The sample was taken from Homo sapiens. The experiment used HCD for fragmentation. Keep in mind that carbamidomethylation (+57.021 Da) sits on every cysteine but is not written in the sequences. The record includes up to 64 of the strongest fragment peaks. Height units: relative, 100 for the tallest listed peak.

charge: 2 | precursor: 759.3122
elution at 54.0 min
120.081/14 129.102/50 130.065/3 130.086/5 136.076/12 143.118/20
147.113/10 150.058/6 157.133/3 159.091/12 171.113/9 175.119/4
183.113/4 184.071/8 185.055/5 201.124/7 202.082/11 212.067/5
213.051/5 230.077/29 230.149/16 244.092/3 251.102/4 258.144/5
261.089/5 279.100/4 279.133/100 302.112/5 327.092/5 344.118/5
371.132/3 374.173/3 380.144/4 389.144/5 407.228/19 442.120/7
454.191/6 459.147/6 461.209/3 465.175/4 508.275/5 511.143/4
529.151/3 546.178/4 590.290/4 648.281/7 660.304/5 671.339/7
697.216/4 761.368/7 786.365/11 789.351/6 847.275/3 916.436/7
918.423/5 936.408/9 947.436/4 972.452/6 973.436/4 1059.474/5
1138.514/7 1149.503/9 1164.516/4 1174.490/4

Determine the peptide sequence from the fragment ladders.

Since the precursor at m/z 759.3122 has charge 2+, its neutral mass is 1516.610 Da.

From a start of water plus a proton (19.018), the y ions read from the C-terminal end:
y2 279.133: +260.115 = a gap that fits L/I + M(+15.99), or P + Y (order open)
y3 407.228: +128.095 = K
y4 508.275: +101.047 = T
y5 671.339: +163.064 = Y
y6 786.365: +115.026 = D
y7 972.452: +186.087 = W
y8 1059.474: +87.022 = S
y9 1174.490: +115.016 = D
From the last y ion up to MH+: 343.13 = a stretch of undetermined residues

b ions, from the N-terminus, starting at a proton (1.007):
b2 230.077: +229.070 = a gap that fits D + N (order open)
b3 344.118: +114.041 = N
b4 459.147: +115.029 = D
b5 546.178: +87.031 = S
b7 847.275: +301.097 = a gap that fits D + W (order open)

Reading, N- to C-terminus: <229.070>NDSWDYTK<260.115> (unresolved stretches are given as masses).

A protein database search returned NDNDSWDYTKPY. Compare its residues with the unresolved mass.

Gap 229.070 -> ND (229.070)
Gap 260.115 -> PY (260.116)
Whole peptide: calculated 1516.611 Da, measured 1516.610.

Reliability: 99%
Annotation: 279.133 -> y2 | 230.077 -> b2 | 407.228 -> y3 | 230.149 -> internal TK | 159.091 -> Imm-W | 136.076 -> Imm-Y | 202.082 -> a2 | 786.365 -> y6 | 671.339 -> y5 | 442.120 -> b4-17 | 459.147 -> b4 | 972.452 -> y7 | 212.067 -> b2-18 | 302.112 -> internal WD | 389.144 -> internal DSW | 508.275 -> y4 | 1059.474 -> y8 | 213.051 -> b2-17 | 344.118 -> b3 | 327.092 -> b3-17 | 380.144 -> internal DYT | 546.178 -> b5 | 1174.490 -> y9 | 465.175 -> internal WDY | 371.132 -> internal DSW-18 | 529.151 -> b5-17 | 847.275 -> b7